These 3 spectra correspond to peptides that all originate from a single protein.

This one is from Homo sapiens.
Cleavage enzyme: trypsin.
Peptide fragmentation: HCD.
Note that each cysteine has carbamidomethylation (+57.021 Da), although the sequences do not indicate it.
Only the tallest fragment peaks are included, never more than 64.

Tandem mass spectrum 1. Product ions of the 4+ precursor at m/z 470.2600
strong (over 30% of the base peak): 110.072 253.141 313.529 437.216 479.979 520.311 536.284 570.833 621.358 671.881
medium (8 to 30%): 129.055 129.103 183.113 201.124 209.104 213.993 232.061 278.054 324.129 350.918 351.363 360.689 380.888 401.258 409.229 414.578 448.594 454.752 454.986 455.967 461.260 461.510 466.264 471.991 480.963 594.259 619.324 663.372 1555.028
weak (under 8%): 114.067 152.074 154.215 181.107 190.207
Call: HADIVTTTTHKTLRGAR, 90%
Peak identities: 110.072 = imm. H | 181.107 = a2 | 183.113 = internal-VT-18 | 201.124 = internal-VT | 209.104 = b2 | 313.529 = y8(3+) | 324.129 = b3 | 360.689 = b7-18(2+) | 380.888 = y10(3+) | 401.258 = y7(2+) | 414.578 = y11(3+) | 437.216 = b4 | 520.311 = y9(2+) | 536.284 = b5 | 570.833 = y10(2+) | 619.324 = b6-18 | 621.358 = y11(2+) | 663.372 = y12-17(2+) | 671.881 = y12(2+)

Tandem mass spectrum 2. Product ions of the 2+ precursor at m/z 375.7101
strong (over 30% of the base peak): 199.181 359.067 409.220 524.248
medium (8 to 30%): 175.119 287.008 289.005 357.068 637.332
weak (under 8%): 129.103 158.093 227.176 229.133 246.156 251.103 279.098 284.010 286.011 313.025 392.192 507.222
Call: LIDYAR, 99%
Peak identities: 158.093 = y1-17 | 175.119 = y1 | 199.181 = a2 | 227.176 = b2 | 229.133 = y2-17 | 246.156 = y2 | 251.103 = internal-DY-28 | 279.098 = internal-DY | 392.192 = y3-17 | 409.220 = y3 | 507.222 = y4-17 | 524.248 = y4 | 637.332 = y5

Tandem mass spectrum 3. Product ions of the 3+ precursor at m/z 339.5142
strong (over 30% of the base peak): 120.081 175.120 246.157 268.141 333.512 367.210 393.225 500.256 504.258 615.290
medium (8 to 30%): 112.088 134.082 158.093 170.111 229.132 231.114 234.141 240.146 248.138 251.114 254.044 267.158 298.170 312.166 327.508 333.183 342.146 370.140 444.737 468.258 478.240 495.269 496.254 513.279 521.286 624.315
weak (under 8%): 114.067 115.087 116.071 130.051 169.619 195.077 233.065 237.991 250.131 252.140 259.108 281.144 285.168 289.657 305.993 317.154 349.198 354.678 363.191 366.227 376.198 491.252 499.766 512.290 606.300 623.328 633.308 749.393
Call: [-17.0265]-QRVEQFAR, 99%
Peak identities: 112.088 = imm. R-17 | 120.081 = imm. F | 158.093 = y1-17 | 175.120 = y1 | 229.132 = y2-17 | 240.146 = a2 | 246.157 = y2 | 250.131 = b2-18 | 251.114 = b2-17 | 268.141 = b2 | 317.154 = y5-17(2+) | 333.512 = prec-18(3+) | 349.198 = b3-18 | 367.210 = b3 | 376.198 = y3-17 | 393.225 = y3 | 444.737 = y7-17(2+) | 468.258 = a4 | 478.240 = b4-18 | 496.254 = b4 | 504.258 = y4-17 | 513.279 = internal-RVEQ | 521.286 = y4 | 606.300 = b5-18 | 624.315 = b5 | 749.393 = y6

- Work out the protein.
  Serine hydroxymethyltransferase, mitochondrial (SHMT2, P34897).

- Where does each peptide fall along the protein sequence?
  LIDYAR (231-236), HADIVTTTTHKTLRGAR (270-286), QRVEQFAR (487-494).

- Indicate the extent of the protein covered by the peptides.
  6% (31 of 504 residues).